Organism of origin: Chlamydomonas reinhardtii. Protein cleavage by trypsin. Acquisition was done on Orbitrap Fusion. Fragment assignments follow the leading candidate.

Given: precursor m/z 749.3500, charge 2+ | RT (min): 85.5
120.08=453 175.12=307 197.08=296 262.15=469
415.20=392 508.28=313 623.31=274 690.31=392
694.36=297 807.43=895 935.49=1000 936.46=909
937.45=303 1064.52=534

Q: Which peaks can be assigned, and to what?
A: imm. F 120.08 | y1 175.12 | y2 262.15 | y4 508.28 | y5 623.31 | y6 694.36 | y7 807.43 | y8 935.49 | y9 1064.52

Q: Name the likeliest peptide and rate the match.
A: AGM(ox)SAEQIADFVSR
Confidence: very high
Other possibilities: -